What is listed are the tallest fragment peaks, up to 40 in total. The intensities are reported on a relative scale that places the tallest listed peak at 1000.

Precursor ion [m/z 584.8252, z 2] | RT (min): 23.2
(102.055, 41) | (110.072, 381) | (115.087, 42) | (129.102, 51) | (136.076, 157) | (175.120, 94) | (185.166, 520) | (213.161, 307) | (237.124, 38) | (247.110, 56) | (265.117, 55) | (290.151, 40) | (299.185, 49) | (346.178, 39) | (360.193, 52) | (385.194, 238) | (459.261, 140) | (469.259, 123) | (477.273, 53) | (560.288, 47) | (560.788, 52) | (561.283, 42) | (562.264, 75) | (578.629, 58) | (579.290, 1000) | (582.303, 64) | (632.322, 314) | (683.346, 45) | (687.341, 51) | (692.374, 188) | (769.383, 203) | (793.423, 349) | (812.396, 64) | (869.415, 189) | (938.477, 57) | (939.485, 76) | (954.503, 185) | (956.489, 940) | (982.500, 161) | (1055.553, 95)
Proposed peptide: IVYTIPYGSR (prob. 99%)
Mods: none
Molecular formula: C55H85N13O15
Calculated monoisotopic mass: 1167.6288 Da
Precursor mass error: +6.0 ppm
Intensity explained: 62%
Backbone bonds with an ion: 6 of 9
Protein match: DNA-directed RNA polymerase subunit beta' (rpoC, A0A8S0WLQ8)
Position in protein: 965-974
Measured neutral mass: 1167.636 Da
Residues the ladder does not order: P6-S9
Peak annotations:
mz,ion
136.076,immonium Y
175.120,y1
185.166,a2
213.161,b2
237.124,int. YT-CO
247.110,int. YT-H2O
265.117,int. YT
290.151,y5++
459.261,b4-H2O
477.273,b4
561.283,y5-H2O
562.264,y5-NH3
579.290,y5
692.374,y6
793.423,y7
938.477,y8-H2O
956.489,y8
1055.553,y9
Apparently also in the isolation window: AARPGETEGIHYFFR/3 at m/z 584.30, with b3 299.185, y3 469.259, b6 582.303, y4 632.322, b7 683.346, y5 769.383, b8 812.396, b9 869.415, y7 939.485, b10 982.500

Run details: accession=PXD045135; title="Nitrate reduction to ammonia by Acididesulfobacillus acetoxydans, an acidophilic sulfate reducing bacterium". Sampled organism(s): Acididesulfobacillus acetoxydans. Protein cleavage by trypsin. Tandem mass spectra were obtained on Orbitrap Exploris 480 by means of HCD fragmentation.